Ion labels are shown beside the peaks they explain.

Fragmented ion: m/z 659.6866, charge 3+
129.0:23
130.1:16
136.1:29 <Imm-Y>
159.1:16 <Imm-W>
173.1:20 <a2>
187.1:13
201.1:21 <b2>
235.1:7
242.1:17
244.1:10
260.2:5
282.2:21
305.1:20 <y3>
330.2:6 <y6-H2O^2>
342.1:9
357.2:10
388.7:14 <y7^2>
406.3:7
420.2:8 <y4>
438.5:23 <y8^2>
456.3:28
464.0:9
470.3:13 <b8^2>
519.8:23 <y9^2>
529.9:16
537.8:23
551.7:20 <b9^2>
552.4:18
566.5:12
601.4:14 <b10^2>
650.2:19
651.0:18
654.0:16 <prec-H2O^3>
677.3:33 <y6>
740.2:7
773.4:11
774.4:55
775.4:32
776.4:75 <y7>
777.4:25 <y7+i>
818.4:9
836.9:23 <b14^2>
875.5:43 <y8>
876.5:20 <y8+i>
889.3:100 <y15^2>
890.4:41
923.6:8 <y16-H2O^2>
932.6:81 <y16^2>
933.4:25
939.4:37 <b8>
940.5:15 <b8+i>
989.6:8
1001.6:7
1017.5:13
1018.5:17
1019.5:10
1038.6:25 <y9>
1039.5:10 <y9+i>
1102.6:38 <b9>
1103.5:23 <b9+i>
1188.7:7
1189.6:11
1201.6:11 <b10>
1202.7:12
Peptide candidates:
1. ISGLREPWYVVEKDGTK 99%
Modified residues: none
Precursor error: +0.6 ppm
Intensity explained: 60%
Protein match: Mitochondrial tRNA-specific 2-thiouridylase 1 (Trmu, Q9DAT5)
Position in protein: 270-286
Observed mass: 1976.038 Da
Residues the ladder does not order: G3-W8, E12-K13, G15-K17

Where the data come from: The sample was taken from Mus musculus. The sample: strain: Swiss; material: brain synaptic membrane fraction; time: postnatal day 15. The protease here was trypsin. MS2 spectra: HCD, acquired on Orbitrap Fusion. The fragment scans are low resolution (about ±0.5 m/z).